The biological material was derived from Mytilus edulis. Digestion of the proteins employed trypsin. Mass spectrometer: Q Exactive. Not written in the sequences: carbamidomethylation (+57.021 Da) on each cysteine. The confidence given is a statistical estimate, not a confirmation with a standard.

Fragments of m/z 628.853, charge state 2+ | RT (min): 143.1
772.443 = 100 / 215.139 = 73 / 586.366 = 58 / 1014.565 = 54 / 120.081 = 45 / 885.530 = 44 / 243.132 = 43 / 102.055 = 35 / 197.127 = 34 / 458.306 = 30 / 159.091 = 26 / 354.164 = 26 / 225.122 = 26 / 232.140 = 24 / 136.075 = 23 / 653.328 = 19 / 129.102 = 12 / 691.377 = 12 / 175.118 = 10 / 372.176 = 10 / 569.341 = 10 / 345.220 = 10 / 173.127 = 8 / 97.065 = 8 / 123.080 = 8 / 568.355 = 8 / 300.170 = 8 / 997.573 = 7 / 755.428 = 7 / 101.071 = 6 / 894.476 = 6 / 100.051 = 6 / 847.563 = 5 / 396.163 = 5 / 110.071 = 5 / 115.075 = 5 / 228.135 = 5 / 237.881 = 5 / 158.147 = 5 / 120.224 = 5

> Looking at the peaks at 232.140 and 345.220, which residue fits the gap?
They sit 113.080 apart, and that matches leucine or isoleucine (L/I) (residue mass 113.084).

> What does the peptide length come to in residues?
It has 10 residues.

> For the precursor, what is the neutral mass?
1255.691 Da, calculated as (m/z − 1.00728) × 2.

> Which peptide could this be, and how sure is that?
#1 ELELWQLLGR | firm

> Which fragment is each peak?
772.443 → y6+
215.139 → a2+
586.366 → y5+
1014.565 → y8+
885.530 → y7+
243.132 → b2+
102.055 → a1+
458.306 → y4+
159.091 → immonium W
354.164 → b3-H2O+
225.122 → b2-H2O+
232.140 → y2+
653.328 → b5-H2O+
175.118 → y1+
372.176 → b3+
569.341 → y5-NH3+
345.220 → y3+
300.170 → internal LW
755.428 → y6-NH3+
101.071 → immonium Q
894.476 → b7-H2O+